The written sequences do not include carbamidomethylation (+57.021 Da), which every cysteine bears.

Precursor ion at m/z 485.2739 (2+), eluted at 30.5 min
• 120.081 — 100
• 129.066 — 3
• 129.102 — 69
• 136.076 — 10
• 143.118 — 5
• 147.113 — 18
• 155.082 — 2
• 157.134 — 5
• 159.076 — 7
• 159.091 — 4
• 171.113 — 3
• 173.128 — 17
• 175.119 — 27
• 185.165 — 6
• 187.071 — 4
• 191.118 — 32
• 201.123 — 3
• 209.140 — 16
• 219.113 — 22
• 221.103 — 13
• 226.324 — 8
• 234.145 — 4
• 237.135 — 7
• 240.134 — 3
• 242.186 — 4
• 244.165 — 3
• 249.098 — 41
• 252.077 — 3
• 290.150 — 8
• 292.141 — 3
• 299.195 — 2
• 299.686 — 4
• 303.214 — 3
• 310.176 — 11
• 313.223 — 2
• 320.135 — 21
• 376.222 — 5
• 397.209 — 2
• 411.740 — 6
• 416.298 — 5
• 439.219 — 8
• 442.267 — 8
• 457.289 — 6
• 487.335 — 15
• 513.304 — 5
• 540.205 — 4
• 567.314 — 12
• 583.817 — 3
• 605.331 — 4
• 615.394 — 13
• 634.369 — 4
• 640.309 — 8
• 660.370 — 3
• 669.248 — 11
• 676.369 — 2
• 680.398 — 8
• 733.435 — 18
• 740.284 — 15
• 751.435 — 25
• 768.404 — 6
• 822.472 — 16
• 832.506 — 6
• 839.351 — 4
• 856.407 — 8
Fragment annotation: 147.11 y1 +K, 310.18 y2 +Y, 439.22 y3 +E, 567.31 y4 +K, 680.40 y5 +L, 751.44 y6 +A, 376.22 y6++, 822.47 y7 +A, 411.74 y7++, 219.11 b2 +FA, 290.15 b3 +A, 660.37 b6 +LKE, 129.10 y1-H2O, 191.12 a2, 242.19 internal LK, 313.22 internal ALK, 442.27 internal ALKE, 120.08 imm. F, 136.08 imm. Y
Proposed peptides: {"FAALKEYK": 0.99}
PTMs: none | Theoretical neutral mass: 968.5331 Da | Mass error: +0.1 ppm | Cleavages seen: 7 of 7 | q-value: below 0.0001 | Measured neutral mass: 968.533 Da
Probable co-eluting peptide: DATHDEAVQALKR (3+), giving 175.12 y1, 187.07 b2, 303.21 y2, 416.30 y3, 487.34 y4, 540.21 b5, 615.39 y5, 669.25 b6, 740.28 b7, 839.35 b8

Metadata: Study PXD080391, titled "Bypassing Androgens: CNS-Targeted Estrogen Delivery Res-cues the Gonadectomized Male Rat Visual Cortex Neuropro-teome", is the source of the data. Sample: Rattus norvegicus. Visual cortex homogenized in 8 M urea, reduced, alkylated, trypsin digested, C18 cleanup; nanoLC on PepMap Neo C18 with Orbitrap Exploris 480, positive mode, DDA (90 min gradient) and DIA (60 min, variable 8 m/z windows). Sample conditions: strain: Brown Norway; material: visual cortex. The proteins underwent trypsin digestion. Instrument used: Orbitrap Exploris 480.